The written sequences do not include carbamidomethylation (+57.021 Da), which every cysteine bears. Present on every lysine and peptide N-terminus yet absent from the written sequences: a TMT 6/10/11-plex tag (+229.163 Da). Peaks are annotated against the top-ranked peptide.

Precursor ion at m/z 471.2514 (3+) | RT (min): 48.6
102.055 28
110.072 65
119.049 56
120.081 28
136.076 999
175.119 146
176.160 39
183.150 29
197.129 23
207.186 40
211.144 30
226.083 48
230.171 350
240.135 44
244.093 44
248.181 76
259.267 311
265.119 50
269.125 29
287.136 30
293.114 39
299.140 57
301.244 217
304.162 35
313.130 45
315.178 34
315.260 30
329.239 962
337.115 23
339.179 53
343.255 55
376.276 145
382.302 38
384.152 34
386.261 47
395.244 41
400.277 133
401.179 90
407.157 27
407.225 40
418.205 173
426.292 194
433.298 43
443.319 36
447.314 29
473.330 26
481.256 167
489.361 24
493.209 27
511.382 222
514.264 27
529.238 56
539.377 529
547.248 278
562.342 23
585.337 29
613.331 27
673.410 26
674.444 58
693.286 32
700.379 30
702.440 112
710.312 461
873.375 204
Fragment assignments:
175.12,y(1) +R
304.16,y(2) +E
418.21,y(3) +N
547.25,y(4) +E
710.31,y(5) +Y
873.38,y(6) +Y
329.24,b(1) +V
426.29,b(2) +P
539.38,b(3) +I
702.44,b(4) +Y
287.14,y(2)-17
401.18,y(3)-17
529.24,y(4)-18
265.12,y(4)-18(2+)
693.29,y(5)-17
301.24,a(1)
511.38,a(3)
674.44,a(4)
183.15,int PI-28
211.14,int PI
226.08,int EN-18
244.09,int EN
293.11,int YE
407.16,int YEN
102.06,imm(E)
136.08,imm(Y)
230.17,cleaved tag
Possible sequences:
- VPIYYENER - 0.99
Mods: only the fixed ones
Molecular formula: C62[13C]4H99N14[15N]O19
Error: -1.6 ppm
Explained intensity: 73%
Backbone bonds with an ion: 8 of 8
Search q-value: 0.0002
Organism: Bacillus subtilis
Neutral mass: 1410.732 Da
Stretches of unproven order: none

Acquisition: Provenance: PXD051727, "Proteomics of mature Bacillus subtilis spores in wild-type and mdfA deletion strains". Sample source (organism): Bacillus subtilis PY79. Sample details: strain: PY79; material: mature spores; extract: high pH reversed-phase peptide fraction; fraction: 2. Proteins were digested with trypsin. The mass spectrometer used for acquisition was Orbitrap Fusion.